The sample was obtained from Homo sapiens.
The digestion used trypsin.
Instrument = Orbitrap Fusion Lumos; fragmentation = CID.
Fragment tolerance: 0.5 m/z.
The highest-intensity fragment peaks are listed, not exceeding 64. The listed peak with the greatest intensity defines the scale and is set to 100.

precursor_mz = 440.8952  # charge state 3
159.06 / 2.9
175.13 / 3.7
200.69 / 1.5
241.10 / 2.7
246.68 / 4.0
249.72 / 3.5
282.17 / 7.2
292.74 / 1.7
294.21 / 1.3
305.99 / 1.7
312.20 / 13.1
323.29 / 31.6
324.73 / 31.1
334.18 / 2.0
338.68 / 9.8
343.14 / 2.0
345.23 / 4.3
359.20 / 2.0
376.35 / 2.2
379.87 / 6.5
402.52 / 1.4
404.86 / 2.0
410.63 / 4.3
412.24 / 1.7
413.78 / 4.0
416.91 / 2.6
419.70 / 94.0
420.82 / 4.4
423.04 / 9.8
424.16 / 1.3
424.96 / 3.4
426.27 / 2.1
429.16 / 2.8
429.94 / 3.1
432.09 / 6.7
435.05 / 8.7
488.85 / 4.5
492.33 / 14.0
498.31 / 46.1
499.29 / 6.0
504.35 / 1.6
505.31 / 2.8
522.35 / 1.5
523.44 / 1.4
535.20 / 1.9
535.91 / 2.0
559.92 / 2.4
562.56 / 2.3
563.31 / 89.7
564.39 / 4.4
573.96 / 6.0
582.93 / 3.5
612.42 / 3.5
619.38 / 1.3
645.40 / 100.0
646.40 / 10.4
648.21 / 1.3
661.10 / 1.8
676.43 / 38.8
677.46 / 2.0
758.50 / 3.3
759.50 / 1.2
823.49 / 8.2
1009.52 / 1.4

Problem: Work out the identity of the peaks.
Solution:
y1 +R 175.13
y2 +H 312.20
y3 +W 498.31
y3^2 249.72
y4 +F 645.40
y4^2 323.29
y5 +I 758.50
y5^2 379.87
y7^2 +M[+15.9949]A 488.85
b1 +[+229.1629]-D 345.23
b2 +M[+15.9949] 492.33
b3 +A 563.31
b4 +I 676.43
b4^2 338.68
b5 +F 823.49
b6 +W 1009.52
b6^2 505.31
b7^2 +H 573.96
p-H2O^3 435.05
Imm-W 159.06
y3 iso1 499.29
b3 iso1 564.39
y4 iso1 646.40
b4 iso1 677.46
y5 iso1 759.50

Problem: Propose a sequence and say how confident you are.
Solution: {"[+229.1629]-DM[+15.9949]AIFWHR": "confident"}

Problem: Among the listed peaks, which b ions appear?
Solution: b1, b2, b3, b4, b5, b6 and b7.